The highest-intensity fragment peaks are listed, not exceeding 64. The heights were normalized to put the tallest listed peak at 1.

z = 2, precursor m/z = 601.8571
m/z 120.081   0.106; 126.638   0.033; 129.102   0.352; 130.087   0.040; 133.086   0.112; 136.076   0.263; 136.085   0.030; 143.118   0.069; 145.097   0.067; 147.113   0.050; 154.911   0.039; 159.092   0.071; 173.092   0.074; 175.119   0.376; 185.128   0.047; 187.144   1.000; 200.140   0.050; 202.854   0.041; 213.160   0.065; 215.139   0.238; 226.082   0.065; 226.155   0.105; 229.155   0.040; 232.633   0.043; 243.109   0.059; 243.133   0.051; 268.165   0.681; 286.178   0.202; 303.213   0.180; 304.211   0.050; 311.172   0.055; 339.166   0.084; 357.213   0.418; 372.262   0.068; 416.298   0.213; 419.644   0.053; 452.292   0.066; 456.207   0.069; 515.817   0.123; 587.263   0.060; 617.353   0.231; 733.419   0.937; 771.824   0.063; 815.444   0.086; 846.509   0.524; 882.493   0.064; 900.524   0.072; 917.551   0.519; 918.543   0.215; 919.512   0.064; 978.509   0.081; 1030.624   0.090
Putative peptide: ATLALMWLKR 99%
Modifications: none; Elemental formula: C56H95N15O12S; Calculated monoisotopic mass: 1201.7005 Da; Mass error: -0.7 ppm; Matched intensity: 68%; Bonds covered: 7 of 9; Protein's organism: Homo sapiens; Observed mass: 1201.700 Da; Order taken from the database: A1-T2, M6-W7
Assigned peaks:
145.097,a_2
159.092,imm. W
173.092,b_2
175.119,y_1
185.128,internal LA
187.144,internal TL-CO
215.139,internal TL
268.165,b_3-H2O
286.178,b_3
303.213,y_2
357.213,b_4
416.298,y_3
452.292,b_5-H2O
515.817,y_8++
733.419,y_5
846.509,y_6
882.493,b_8-H2O
900.524,y_7-NH3
917.551,y_7
1030.624,y_8

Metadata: Sample organism: Homo sapiens. Fragmentation was done with HCD.